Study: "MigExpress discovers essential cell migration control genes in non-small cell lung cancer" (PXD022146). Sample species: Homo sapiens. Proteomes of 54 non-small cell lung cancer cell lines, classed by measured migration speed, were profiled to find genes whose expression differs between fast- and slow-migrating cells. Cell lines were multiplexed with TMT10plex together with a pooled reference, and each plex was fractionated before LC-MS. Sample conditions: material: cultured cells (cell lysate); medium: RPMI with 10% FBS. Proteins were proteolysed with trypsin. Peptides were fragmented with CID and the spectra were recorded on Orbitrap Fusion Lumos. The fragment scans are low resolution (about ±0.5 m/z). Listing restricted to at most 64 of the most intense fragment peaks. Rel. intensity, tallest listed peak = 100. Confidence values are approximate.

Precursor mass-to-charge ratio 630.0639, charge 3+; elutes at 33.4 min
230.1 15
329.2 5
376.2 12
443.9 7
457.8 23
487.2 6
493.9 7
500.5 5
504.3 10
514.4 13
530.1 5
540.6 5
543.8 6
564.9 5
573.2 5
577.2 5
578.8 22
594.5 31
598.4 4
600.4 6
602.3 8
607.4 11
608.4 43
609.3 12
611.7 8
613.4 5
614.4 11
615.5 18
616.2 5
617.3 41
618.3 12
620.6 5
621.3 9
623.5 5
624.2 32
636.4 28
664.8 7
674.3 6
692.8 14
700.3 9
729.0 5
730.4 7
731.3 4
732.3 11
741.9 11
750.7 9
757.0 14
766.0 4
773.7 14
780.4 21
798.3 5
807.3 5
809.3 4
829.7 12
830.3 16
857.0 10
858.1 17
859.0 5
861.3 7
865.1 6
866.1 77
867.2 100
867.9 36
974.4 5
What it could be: {"[+229.1629]-VVK[+229.1629]ELEDLQK[+229.1629]": "near certain, 99%"}
Mods: a TMT 6/10/11-plex tag on the N-terminus, a TMT 6/10/11-plex tag on K3 and a TMT 6/10/11-plex tag on K10
Formula: C77[13C]12H153N16[15N]3O24
Cleavages seen: 7 of 9
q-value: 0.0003
Protein's organism: Homo sapiens
Measured neutral mass: 1887.170 Da
Stretches of unproven order: V2-E4
Annotation: 329.2 b1, 376.2 y1, 457.8 b4²⁺, 504.3 y2, 514.4 b5²⁺, 578.8 b6²⁺, 600.4 y3-NH3, 617.3 y3, 618.3 y3+i, 624.2 precursor-H2O³⁺, 636.4 b7²⁺, 692.8 b8²⁺, 732.3 y4, 757.0 b9²⁺, 780.4 y9²⁺, 861.3 y5, 974.4 y6